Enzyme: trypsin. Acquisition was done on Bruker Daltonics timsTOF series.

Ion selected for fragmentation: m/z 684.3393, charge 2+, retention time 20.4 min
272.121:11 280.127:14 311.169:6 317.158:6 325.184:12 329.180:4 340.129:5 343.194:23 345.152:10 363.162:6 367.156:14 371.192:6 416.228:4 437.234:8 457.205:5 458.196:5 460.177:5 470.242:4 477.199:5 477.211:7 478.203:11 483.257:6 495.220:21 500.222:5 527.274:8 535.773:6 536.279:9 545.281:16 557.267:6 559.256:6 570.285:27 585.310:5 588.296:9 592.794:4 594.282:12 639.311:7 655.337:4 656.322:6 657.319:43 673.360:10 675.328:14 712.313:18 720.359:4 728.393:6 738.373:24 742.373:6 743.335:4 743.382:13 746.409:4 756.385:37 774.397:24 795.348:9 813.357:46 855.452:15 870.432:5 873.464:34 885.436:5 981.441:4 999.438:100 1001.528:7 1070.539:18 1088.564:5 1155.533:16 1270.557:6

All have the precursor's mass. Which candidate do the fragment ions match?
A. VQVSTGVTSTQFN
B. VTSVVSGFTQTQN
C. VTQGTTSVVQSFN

C fits best.

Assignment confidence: 0.99
Peak assignments: y2 = 280.127, b3-H2O = 311.169, b3 = 329.180, int(QSF-H2O) = 345.152, int(QSF) = 363.162, y3 = 367.156, y4-H2O = 477.211, y4 = 495.220, b6-H2O = 570.285, b6 = 588.296, y5 = 594.282, b7-H2O = 657.319, b7 = 675.328, b8-H2O = 756.385, b8 = 774.397, b9-H2O = 855.452, b9 = 873.464, b10 = 1001.528, b11-H2O = 1070.539, b11 = 1088.564